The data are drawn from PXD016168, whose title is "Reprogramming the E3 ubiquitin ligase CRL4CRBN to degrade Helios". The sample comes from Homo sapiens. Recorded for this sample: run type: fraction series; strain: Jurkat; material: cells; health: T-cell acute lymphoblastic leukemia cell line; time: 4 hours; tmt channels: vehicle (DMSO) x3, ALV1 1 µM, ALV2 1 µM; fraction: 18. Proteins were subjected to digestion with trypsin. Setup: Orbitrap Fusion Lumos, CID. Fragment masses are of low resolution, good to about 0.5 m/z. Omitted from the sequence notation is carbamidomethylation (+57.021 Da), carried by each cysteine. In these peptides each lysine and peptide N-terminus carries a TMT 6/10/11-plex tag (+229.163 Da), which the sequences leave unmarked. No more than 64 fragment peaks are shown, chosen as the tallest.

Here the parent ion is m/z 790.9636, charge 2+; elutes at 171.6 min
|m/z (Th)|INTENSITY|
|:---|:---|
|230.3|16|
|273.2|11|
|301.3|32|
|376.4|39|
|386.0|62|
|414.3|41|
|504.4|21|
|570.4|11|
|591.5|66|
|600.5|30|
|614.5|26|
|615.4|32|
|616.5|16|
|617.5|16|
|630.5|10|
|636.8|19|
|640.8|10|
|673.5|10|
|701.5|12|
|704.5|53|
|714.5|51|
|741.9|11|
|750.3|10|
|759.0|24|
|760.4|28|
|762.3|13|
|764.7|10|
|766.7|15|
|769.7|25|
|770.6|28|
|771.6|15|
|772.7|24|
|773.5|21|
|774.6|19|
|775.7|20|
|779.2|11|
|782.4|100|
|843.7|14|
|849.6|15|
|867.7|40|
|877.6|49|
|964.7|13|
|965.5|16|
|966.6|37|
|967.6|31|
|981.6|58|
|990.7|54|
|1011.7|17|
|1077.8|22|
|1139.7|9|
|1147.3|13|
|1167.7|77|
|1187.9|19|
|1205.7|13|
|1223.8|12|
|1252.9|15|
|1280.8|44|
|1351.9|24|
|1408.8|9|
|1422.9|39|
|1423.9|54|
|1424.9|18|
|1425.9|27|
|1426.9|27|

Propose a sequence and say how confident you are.
ALWNYLSQK [confident, 99%]

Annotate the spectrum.
a1 (273.2), b1 (301.3), y1 (376.4), b2 (414.3), y2 (504.4), y3 (591.5), b3 (600.5), y8^2 (640.8), y4 (704.5), b4 (714.5), prec-18^2 (782.4), y5-18 (849.6), y5 (867.7), b5 (877.6), y6 (981.6), b6 (990.7), b7 (1077.8), y7 (1167.7), b8 (1205.7), y8 (1280.8)

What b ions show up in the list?
b1, b2, b3, b4, b5, b6, b7 and b8.

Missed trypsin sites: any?
No missed sites.

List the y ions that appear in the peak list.
y1, y2, y3, y4, y5, y6, y7 and y8.